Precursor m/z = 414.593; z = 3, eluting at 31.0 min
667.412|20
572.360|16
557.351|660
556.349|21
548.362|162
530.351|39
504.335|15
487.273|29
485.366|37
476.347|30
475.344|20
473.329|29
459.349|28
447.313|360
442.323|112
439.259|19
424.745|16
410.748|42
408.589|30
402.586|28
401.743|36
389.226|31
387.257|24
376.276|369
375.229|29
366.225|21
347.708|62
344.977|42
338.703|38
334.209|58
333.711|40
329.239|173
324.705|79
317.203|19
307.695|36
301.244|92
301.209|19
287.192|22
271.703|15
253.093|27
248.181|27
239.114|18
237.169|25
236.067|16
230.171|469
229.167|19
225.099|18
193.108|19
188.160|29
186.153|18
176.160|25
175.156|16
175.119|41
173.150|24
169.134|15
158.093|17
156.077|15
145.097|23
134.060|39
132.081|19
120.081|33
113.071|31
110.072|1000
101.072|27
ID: [TMT6plex]-VLDHTAK[TMT6plex] [99%]
Mods: a TMT 6/10/11-plex tag on the N-terminus and a TMT 6/10/11-plex tag on K7
Monoisotopic mass: 1240.7545 Da
Share of listed intensity explained: 76%
Protein match: Sacsin (Sacs, Q9JLC8)
Position in protein: 951-957
Protein's organism: Mus musculus
Residues whose order the peaks leave open: none
Interpreted peaks:
667.412|20 "y4-H2O"
572.360|16 "?"
557.351|660 "b3"
556.349|21 "?"
548.362|162 "y3"
530.351|39 "y3-H2O"
504.335|15 "?"
487.273|29 "?"
485.366|37 "?"
476.347|30 "?"
475.344|20 "?"
473.329|29 "?"
459.349|28 "?"
447.313|360 "y2"
442.323|112 "b2"
439.259|19 "?"
424.745|16 "b6-H2O++"
410.748|42 "?"
408.589|30 "precursor-H2O+++"
402.586|28 "?"
401.743|36 "?"
389.226|31 "b5-H2O++"
387.257|24 "?"
376.276|369 "y1"
375.229|29 "?"
366.225|21 "?"
347.708|62 "b4++"
344.977|42 "?"
338.703|38 "b4-H2O++"
334.209|58 "y4-H2O++"
333.711|40 "?"
329.239|173 "b1"
324.705|79 "?"
317.203|19 "?"
307.695|36 "?"
301.244|92 "a1"
301.209|19 "?"
287.192|22 "?"
271.703|15 "?"
253.093|27 "internal DH"
248.181|27 "?"
239.114|18 "internal HT"
237.169|25 "?"
236.067|16 "?"
230.171|469 "intact tag"
229.167|19 "?"
225.099|18 "internal DH-CO"
193.108|19 "?"
188.160|29 "?"
186.153|18 "?"
176.160|25 "?"
175.156|16 "?"
175.119|41 "?"
173.150|24 "?"
169.134|15 "?"
158.093|17 "?"
156.077|15 "?"
145.097|23 "?"
134.060|39 "?"
132.081|19 "?"
120.081|33 "?"
113.071|31 "?"
110.072|1000 "immonium H"
101.072|27 "?"

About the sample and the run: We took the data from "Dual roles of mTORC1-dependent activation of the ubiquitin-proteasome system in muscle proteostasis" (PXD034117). The analysed material came from Mus musculus. The sample: material: skeletal muscle. Proteolysis: trypsin. The experiment used Q Exactive HF as its mass spectrometer.